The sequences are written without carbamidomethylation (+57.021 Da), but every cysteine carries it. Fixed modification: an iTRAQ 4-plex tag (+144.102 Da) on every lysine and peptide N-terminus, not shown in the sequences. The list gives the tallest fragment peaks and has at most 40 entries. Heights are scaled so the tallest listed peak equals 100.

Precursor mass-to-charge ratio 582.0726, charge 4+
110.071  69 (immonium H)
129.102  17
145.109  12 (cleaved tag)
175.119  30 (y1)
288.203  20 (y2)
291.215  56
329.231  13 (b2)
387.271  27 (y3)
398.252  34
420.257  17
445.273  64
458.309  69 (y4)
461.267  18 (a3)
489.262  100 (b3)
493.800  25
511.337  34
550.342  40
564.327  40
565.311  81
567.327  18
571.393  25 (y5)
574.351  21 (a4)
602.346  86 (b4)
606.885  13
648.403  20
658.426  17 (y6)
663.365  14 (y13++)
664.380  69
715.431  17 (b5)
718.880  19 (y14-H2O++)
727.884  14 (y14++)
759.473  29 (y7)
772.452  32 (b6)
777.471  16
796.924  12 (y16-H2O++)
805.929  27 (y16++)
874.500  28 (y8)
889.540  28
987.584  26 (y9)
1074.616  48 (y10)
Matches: {"LACLIGVEGGHSLDTSLAVLR": "99%"}
Elemental formula: C98[13C]3H173N28[15N]O31S | Monoisotopic mass: 2324.2644 Da | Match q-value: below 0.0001 | Protein match: Dipeptidase 3 (Dpep3, Q9DA79) | Location: 186-206 | Order not shown by the fragments: L1-A2, G9-H11

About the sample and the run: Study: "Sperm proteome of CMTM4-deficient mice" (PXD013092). Species sampled: Mus musculus. Conditions of this sample: material: sperm; itraq mix: Cmtm4 knockout and wild type. Protein cleavage by trypsin. Mass spectrometer used: Q Exactive.